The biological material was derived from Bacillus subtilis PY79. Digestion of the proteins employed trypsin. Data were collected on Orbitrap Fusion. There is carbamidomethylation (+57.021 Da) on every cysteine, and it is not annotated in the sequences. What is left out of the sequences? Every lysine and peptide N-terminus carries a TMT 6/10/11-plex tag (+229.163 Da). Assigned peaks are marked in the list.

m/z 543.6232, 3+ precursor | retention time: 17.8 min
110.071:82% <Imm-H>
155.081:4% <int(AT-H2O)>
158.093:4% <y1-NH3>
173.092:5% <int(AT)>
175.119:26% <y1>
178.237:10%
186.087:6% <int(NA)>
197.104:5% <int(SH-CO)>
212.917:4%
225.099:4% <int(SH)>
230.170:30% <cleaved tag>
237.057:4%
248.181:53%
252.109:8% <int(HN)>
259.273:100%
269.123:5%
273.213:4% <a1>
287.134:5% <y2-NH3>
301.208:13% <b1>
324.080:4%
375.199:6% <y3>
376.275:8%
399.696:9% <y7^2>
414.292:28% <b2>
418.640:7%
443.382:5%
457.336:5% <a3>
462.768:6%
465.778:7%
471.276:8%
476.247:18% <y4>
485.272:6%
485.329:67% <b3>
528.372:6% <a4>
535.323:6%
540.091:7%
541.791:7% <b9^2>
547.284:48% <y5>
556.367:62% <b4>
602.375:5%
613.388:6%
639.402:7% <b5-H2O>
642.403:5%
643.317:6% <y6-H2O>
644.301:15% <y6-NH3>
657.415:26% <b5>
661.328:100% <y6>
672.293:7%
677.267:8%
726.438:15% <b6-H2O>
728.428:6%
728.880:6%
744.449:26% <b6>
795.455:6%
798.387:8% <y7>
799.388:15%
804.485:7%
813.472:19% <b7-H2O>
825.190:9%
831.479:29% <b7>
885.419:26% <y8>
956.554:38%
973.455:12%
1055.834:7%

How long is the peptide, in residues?
Number of residues: 14.

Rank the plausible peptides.
ALAATSSHNATAER
Confidence: high, 99%
Not ruled out: -